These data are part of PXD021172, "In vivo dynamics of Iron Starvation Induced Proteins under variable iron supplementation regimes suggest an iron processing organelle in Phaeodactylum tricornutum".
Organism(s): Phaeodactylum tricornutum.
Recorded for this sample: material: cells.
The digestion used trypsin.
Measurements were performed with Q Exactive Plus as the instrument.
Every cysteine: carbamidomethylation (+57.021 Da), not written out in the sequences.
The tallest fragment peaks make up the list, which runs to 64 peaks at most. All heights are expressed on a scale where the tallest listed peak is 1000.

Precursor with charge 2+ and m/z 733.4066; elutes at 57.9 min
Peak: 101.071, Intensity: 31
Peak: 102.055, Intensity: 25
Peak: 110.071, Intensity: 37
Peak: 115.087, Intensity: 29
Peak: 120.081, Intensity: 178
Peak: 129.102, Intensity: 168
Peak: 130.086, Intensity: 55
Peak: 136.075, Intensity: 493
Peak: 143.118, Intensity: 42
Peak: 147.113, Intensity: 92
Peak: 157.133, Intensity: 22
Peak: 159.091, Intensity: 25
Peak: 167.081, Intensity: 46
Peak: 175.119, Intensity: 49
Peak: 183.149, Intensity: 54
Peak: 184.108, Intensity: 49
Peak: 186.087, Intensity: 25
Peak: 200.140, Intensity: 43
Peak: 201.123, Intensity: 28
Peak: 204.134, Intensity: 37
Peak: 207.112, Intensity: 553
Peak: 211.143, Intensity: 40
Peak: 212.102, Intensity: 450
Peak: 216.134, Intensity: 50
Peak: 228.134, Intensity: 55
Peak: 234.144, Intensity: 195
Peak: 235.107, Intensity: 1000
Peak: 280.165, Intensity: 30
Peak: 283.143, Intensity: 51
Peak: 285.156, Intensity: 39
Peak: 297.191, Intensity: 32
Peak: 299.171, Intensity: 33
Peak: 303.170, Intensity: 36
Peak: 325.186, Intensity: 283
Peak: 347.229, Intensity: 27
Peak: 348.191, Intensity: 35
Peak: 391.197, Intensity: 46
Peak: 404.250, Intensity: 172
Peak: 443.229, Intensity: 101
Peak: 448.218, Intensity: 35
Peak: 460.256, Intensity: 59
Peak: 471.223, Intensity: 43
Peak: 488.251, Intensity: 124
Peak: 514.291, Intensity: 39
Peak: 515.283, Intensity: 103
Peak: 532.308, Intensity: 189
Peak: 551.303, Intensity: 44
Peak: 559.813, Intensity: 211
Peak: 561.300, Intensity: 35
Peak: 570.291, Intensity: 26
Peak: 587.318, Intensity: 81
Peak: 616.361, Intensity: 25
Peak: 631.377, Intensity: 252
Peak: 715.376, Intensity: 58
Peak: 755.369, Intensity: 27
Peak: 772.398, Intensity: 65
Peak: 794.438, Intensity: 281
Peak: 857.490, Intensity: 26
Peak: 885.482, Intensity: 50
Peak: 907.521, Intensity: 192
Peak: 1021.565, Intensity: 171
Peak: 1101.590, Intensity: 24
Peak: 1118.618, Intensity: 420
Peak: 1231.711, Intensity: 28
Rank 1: YALPNLYVQGISK
Estimated confidence: near certain, 99%
Runners-up: none
Molecular formula: C69H108N16O19
Monoisotopic mass: 1464.7977 Da
Precursor error: +0.7 ppm
Cleavages seen: 11 of 12
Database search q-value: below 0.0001
From protein: Glutathione transferase (PTTT1_LOCUS31207, A0A8J9SZB9)
Residues: 75-87
Peaks accounted for:
Peak: 101.071, Intensity: 31 Imm-Q
Peak: 102.055, Intensity: 25 none
Peak: 110.071, Intensity: 37 none
Peak: 115.087, Intensity: 29 none
Peak: 120.081, Intensity: 178 none
Peak: 129.102, Intensity: 168 y1-H2O
Peak: 130.086, Intensity: 55 y1-NH3
Peak: 136.075, Intensity: 493 Imm-Y
Peak: 143.118, Intensity: 42 none
Peak: 147.113, Intensity: 92 y1
Peak: 157.133, Intensity: 22 none
Peak: 159.091, Intensity: 25 none
Peak: 167.081, Intensity: 46 none
Peak: 175.119, Intensity: 49 none
Peak: 183.149, Intensity: 54 internal-LP-CO
Peak: 184.108, Intensity: 49 internal-PN-CO
Peak: 186.087, Intensity: 25 internal-QG
Peak: 200.140, Intensity: 43 internal-NL-CO
Peak: 201.123, Intensity: 28 internal-IS
Peak: 204.134, Intensity: 37 none
Peak: 207.112, Intensity: 553 a2
Peak: 211.143, Intensity: 40 internal-LP
Peak: 212.102, Intensity: 450 internal-PN
Peak: 216.134, Intensity: 50 y2-H2O
Peak: 228.134, Intensity: 55 internal-NL
Peak: 234.144, Intensity: 195 y2
Peak: 235.107, Intensity: 1000 b2
Peak: 280.165, Intensity: 30 none
Peak: 283.143, Intensity: 51 none
Peak: 285.156, Intensity: 39 internal-VQG
Peak: 297.191, Intensity: 32 none
Peak: 299.171, Intensity: 33 internal-QGI
Peak: 303.170, Intensity: 36 none
Peak: 325.186, Intensity: 283 internal-LPN
Peak: 347.229, Intensity: 27 y3
Peak: 348.191, Intensity: 35 b3
Peak: 391.197, Intensity: 46 internal-NLY
Peak: 404.250, Intensity: 172 y4
Peak: 443.229, Intensity: 101 none
Peak: 448.218, Intensity: 35 internal-YVQG
Peak: 460.256, Intensity: 59 none
Peak: 471.223, Intensity: 43 none
Peak: 488.251, Intensity: 124 internal-PNLY
Peak: 514.291, Intensity: 39 none
Peak: 515.283, Intensity: 103 y5-NH3
Peak: 532.308, Intensity: 189 y5
Peak: 551.303, Intensity: 44 y10-NH3++
Peak: 559.813, Intensity: 211 y10++
Peak: 561.300, Intensity: 35 none
Peak: 570.291, Intensity: 26 none
Peak: 587.318, Intensity: 81 internal-PNLYV
Peak: 616.361, Intensity: 25 y11++
Peak: 631.377, Intensity: 252 y6
Peak: 715.376, Intensity: 58 internal-PNLYVQ
Peak: 755.369, Intensity: 27 none
Peak: 772.398, Intensity: 65 none
Peak: 794.438, Intensity: 281 y7
Peak: 857.490, Intensity: 26 none
Peak: 885.482, Intensity: 50 none
Peak: 907.521, Intensity: 192 y8
Peak: 1021.565, Intensity: 171 y9
Peak: 1101.590, Intensity: 24 none
Peak: 1118.618, Intensity: 420 y10
Peak: 1231.711, Intensity: 28 y11